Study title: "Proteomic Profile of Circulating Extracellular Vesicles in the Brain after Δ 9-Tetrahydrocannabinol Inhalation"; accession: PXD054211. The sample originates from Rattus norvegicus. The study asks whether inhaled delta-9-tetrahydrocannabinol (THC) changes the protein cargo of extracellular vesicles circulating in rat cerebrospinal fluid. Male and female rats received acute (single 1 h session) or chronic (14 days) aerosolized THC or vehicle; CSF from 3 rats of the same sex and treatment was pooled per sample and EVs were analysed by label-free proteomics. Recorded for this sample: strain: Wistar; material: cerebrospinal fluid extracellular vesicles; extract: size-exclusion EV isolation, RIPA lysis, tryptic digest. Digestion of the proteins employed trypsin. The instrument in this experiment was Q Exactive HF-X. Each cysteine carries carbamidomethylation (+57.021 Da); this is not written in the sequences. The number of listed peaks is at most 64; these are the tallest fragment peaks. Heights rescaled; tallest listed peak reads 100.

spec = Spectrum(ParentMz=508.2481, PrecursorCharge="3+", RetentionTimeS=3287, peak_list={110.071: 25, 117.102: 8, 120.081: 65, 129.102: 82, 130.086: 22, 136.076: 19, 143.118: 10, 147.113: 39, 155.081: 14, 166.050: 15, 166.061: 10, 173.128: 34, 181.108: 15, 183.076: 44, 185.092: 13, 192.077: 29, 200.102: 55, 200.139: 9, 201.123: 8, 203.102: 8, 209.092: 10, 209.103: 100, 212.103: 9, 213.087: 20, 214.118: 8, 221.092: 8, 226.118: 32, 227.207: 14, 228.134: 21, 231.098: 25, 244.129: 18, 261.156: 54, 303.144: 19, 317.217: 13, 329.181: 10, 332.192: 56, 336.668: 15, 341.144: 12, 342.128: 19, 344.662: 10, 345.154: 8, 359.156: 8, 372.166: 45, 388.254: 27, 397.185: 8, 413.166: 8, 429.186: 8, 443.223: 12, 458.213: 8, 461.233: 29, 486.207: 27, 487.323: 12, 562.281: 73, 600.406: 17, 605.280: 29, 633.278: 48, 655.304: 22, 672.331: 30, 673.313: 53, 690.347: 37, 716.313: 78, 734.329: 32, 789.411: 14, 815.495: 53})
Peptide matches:
#1 AHYGGFTVQTEANK 0.99
Bonds covered: 12 of 13 | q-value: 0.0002 | Protein's organism: Rattus norvegicus
Explained peaks: 110.07 (H immonium), 120.08 (F immonium), 129.10 (y1-H2O), 130.09 (y1-NH3), 136.08 (Y immonium), 147.11 (y1), 173.13 (int TV-CO), 181.11 (a2), 200.14 (int VQ-CO), 201.12 (int TV), 203.10 (int TE-CO), 209.10 (b2), 213.09 (int TE-H2O), 221.09 (int YG), 228.13 (int VQ), 231.10 (int TE), 244.13 (y2-NH3), 261.16 (y2), 329.18 (int TVQ), 332.19 (y3), 336.67 (y6-H2O++), 341.14 (int QTE-H2O), 359.16 (int QTE), 372.17 (b3), 429.19 (b4), 443.22 (y4-H2O), 458.21 (a5), 461.23 (y4), 486.21 (b5), 562.28 (y5), 605.28 (a6), 633.28 (b6), 672.33 (y6-H2O), 673.31 (y6-NH3), 690.35 (y6), 716.31 (b7-H2O), 734.33 (b7), 789.41 (y7)